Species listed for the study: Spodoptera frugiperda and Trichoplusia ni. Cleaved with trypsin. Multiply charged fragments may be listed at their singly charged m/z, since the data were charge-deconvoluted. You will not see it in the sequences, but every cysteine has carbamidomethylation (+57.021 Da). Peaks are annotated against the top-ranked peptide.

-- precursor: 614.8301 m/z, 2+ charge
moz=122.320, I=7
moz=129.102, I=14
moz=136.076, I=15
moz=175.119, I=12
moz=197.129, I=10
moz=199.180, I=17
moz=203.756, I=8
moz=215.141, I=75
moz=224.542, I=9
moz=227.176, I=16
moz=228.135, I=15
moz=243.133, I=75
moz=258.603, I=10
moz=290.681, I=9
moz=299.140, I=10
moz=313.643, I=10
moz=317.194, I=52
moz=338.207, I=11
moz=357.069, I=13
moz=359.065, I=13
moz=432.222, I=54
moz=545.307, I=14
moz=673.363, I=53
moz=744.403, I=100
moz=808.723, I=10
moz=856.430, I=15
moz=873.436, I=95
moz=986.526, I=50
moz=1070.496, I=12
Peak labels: 175.119 -> y1 +R, 317.194 -> y3 +AA, 432.222 -> y4 +N(+0.98), 545.307 -> y5 +L, 673.363 -> y6 +Q, 744.403 -> y7 +A, 873.436 -> y8 +E, 986.526 -> y9 +L, 243.133 -> b2 +EL, 856.430 -> y8-NH3, 338.207 -> b3-H2O, 215.141 -> a2, 199.180 -> LL-CO internal, 227.176 -> LL internal
Putative peptide: ELLEAQLN(+0.98)AAR [0.99]
Modifications: deamidation on N8
Chemical formula: C52H89N15O19
Theoretical neutral mass: 1227.6459 Da
Precursor mass error: -0.2 ppm
Cleavages seen: 8 of 10
Source protein: Rab GTPase-activating protein 1-like isoform X1 (LOC113494529, A0A7E5VK58)
Neutral mass: 1227.646 Da